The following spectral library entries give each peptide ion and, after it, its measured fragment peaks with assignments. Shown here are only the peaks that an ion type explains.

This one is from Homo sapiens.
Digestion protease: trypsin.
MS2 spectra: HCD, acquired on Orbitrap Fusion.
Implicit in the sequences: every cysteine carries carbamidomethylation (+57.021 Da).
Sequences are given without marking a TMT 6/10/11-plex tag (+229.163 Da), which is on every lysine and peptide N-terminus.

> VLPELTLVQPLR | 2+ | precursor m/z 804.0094
m/z 175.119 (I=16) (y1)
m/z 230.170 (I=40) (whole tag)
m/z 301.243 (I=26) (a1)
m/z 329.238 (I=68) (b1)
m/z 368.229 (I=14) (y3-NH3)
m/z 385.256 (I=9) (y3)
m/z 414.327 (I=9) (a2)
m/z 442.322 (I=69) (b2)
m/z 668.418 (I=9) (b4)
m/z 725.469 (I=4) (y6)
m/z 781.510 (I=6) (b5)
m/z 795.006 (I=4) (prec-H2O^2+)
m/z 826.516 (I=8) (y7)
m/z 864.541 (I=5) (b6-H2O)
m/z 882.551 (I=10) (b6)
m/z 939.600 (I=14) (y8)
m/z 995.635 (I=10) (b7)
m/z 1068.642 (I=7) (y9)
m/z 1094.704 (I=10) (b8)
m/z 1165.694 (I=100) (y10)
m/z 1222.763 (I=8) (b9)
m/z 1278.778 (I=42) (y11)
Match confidence: very high

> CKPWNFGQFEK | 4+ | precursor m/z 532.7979
m/z 101.071 (I=6) (immonium Q)
m/z 120.081 (I=64) (immonium F)
m/z 186.087 (I=5) (internal-GQ)
m/z 230.170 (I=12) (whole tag)
m/z 244.157 (I=5) (y2-H2O^2+)
m/z 326.696 (I=3) (y3^2+)
m/z 374.233 (I=38) (b2^2+)
m/z 376.275 (I=52) (y1)
m/z 381.720 (I=6) (y4-H2O^2+)
m/z 398.181 (I=3) (internal-PWN)
m/z 422.759 (I=3) (b3^2+)
m/z 487.307 (I=11) (y2-H2O)
m/z 505.318 (I=58) (y2)
m/z 515.799 (I=20) (b4^2+)
m/z 572.820 (I=100) (b5^2+)
m/z 646.355 (I=21) (b6^2+)
m/z 652.387 (I=60) (y3)
m/z 666.352 (I=4) (b7-NH3^2+)
m/z 674.866 (I=42) (b7^2+)
m/z 738.895 (I=28) (b8^2+)
m/z 763.420 (I=7) (y4-NH3)
m/z 780.445 (I=7) (y4)
m/z 820.441 (I=6) (y5-NH3)
m/z 837.471 (I=6) (y5)
Match confidence: very high

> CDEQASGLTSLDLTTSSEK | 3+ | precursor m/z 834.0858
m/z 230.170 (I=31) (whole tag)
m/z 376.275 (I=61) (y1)
m/z 417.195 (I=22) (internal-TSLD)
m/z 505.228 (I=12) (b2)
m/z 505.318 (I=35) (y2)
m/z 592.351 (I=66) (y3)
m/z 634.271 (I=14) (b3)
m/z 679.383 (I=82) (y4)
m/z 762.330 (I=33) (b4)
m/z 780.431 (I=87) (y5)
m/z 881.479 (I=79) (y6)
m/z 920.399 (I=44) (b6)
m/z 977.419 (I=100) (b7)
m/z 994.561 (I=25) (y7)
m/z 1062.506 (I=11) (a8)
m/z 1090.504 (I=62) (b8)
m/z 1109.590 (I=43) (y8)
m/z 1191.550 (I=26) (b9)
m/z 1260.568 (I=18) (b10-H2O)
m/z 1278.582 (I=12) (b10)
m/z 1506.698 (I=23) (b12)
Match confidence: very high